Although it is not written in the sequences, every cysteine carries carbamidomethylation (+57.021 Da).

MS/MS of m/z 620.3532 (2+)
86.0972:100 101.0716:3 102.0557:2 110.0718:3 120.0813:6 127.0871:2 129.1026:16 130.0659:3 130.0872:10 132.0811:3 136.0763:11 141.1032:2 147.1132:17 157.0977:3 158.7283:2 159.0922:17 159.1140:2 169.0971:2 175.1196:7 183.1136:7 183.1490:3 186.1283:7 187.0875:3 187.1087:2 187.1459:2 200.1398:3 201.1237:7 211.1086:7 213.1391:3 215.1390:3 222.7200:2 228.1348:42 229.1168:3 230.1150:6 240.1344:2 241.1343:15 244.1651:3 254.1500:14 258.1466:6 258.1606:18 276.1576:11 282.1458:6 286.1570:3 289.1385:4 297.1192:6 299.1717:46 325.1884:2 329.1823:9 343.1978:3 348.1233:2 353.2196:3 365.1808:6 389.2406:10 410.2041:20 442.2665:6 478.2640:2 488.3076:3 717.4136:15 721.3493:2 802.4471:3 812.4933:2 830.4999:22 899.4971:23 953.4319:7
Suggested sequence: LD[Dehydrated]AQLTQVLEK, 85%
Modified residues: dehydration on D2; Calculated monoisotopic mass: 1238.6871 Da; Mass error: +3.9 ppm; Matched intensity: 61%; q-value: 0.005; Taxon: Sordaria macrospora; Precursor neutral mass: 1238.692 Da; Residues the ladder does not order: L1-D2, T6-Q7
Ion assignments: imm. L/I (86.10), imm. Q (101.07), imm. E (102.06), y1-H2O+ (129.10), y1-NH3+ (130.09), y1+ (147.11), a2+ (183.11), internal LT-CO (187.15), internal QV-CO (200.14), b2+ (211.11), internal LT (215.14), internal QV (228.13), internal TQ (230.12), a3+ (254.15), y2-H2O+ (258.15), y2+ (276.16), b3+ (282.15), internal D[Dehydrated]AQ (297.12), internal QLT-H2O (325.19), internal TQV (329.18), internal QLT (343.20), y3+ (389.24), b4+ (410.20), internal LTQV (442.27), y4+ (488.31), y6+ (717.41), y7-H2O+ (812.49), y7+ (830.50)

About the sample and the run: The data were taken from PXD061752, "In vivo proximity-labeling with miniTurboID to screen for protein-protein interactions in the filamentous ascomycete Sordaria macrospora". Taxonomy: Sordaria macrospora. Experimental condition: material: mycelium, biotin affinity-enriched proteins; medium: Biomalt maize medium. For digestion, trypsin was used. Instrument of acquisition: Q Exactive HF. The software merged each recognised isotope cluster into one peak at charge 1.